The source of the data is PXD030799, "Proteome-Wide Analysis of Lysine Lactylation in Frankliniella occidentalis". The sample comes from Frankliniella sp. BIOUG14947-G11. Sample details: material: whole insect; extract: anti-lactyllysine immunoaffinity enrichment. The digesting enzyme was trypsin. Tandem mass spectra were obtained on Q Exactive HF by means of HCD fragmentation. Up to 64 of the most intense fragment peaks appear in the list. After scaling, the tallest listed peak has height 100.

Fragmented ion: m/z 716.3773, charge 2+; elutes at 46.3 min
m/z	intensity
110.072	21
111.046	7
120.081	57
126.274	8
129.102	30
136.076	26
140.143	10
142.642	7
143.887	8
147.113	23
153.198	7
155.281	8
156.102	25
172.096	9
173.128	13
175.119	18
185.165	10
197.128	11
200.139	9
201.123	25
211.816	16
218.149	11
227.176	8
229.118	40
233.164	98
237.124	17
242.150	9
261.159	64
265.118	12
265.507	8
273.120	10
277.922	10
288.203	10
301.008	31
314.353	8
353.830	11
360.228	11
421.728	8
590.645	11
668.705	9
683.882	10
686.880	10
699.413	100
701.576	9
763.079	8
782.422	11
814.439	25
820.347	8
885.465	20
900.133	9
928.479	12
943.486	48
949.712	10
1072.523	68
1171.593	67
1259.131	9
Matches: {"FIVEEDPNK(lac)LR": "90%"}
Chemical formula: C64H102N16O21; Monoisotopic mass: 1430.7405 Da; Precursor error: -0.3 ppm; Share of listed intensity explained: 54%; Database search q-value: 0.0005; Neutral mass: 1430.740 Da; Stretches of unproven order: F1-I2, P7-K9
Fragment ions: y1 (175.119) | y2 (288.203) | y5 (699.413) | y6 (814.439) | y7 (943.486) | y8 (1072.523) | y9 (1171.593) | b2 (261.159) | b3 (360.228) | a2 (233.164) | internal VE-CO (201.123) | internal VE (229.118) | imm F (120.081)